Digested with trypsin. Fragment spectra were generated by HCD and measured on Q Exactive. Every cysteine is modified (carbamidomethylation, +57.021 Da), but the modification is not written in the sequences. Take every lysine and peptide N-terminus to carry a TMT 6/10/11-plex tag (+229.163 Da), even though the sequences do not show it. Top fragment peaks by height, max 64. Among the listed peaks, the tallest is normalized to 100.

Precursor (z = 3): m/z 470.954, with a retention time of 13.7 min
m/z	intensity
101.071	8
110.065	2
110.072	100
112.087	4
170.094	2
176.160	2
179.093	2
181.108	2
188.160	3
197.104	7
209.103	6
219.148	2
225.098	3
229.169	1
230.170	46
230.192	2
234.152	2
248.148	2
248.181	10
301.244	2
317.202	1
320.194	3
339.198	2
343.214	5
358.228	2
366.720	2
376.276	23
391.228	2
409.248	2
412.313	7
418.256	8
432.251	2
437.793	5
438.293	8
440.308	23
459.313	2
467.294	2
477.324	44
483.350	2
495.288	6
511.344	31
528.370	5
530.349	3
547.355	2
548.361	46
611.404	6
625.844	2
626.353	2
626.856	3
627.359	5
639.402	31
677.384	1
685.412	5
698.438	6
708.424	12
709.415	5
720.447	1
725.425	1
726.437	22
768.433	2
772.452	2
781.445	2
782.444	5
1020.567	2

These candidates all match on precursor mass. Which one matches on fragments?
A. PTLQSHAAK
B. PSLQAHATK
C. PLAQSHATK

C. Count of matched b and y ions: 1 for A, 7 for B and 10 for C.

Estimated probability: 99%
Peaks accounted for: immonium H (110.07), whole tag (230.17), y3 (548.36), y2 (477.32), b4 (639.40), b3 (511.34), y1 (376.28), b2 (440.31), b5 (726.44), b5-H2O (708.42), immonium Q (101.07), SH-CO internal (197.10), a2 (412.31), a4 (611.40), a5 (698.44), HA internal (209.10), b5-NH3 (709.42), y4++ (343.21), SH internal (225.10), y3-H2O (530.35), b6++ (432.25), y5 (772.45), a3 (483.35), HA-CO internal (181.11), y2-H2O (459.31)